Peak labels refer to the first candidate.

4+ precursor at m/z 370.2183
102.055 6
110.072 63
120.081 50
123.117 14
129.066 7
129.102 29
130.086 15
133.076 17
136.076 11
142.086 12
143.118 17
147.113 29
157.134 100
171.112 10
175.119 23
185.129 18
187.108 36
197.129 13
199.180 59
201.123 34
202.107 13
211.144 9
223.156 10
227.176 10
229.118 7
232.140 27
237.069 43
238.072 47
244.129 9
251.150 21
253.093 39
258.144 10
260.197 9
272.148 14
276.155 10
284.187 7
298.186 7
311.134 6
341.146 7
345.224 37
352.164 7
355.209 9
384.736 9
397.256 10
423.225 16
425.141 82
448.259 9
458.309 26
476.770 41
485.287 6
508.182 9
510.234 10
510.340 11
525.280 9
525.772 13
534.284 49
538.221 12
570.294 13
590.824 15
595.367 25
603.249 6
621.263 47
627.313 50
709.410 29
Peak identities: 175.119 = y1 | 232.140 = y2 | 345.224 = y3 | 458.309 = y4 | 595.367 = y5 | 298.186 = y5++ | 709.410 = y6 | 355.209 = y6++ | 448.259 = y7++ | 476.770 = y8++ | 534.284 = y9++ | 590.824 = y10++ | 185.129 = b2 | 525.280 = y9-H2O++ | 525.772 = y9-NH3++ | 157.134 = a2 | 110.072 = immonium H
Assignment: AIIIDGK[Carboxymethyl]NHLLGR, likely
Measured neutral mass: 1476.844 Da

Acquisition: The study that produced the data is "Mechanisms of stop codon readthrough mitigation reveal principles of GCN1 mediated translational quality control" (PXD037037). The study's record names Caenorhabditis elegans and Homo sapiens. The peptides come from proteins digested with trypsin. Note that the data were acquired on Q Exactive HF with HCD fragmentation.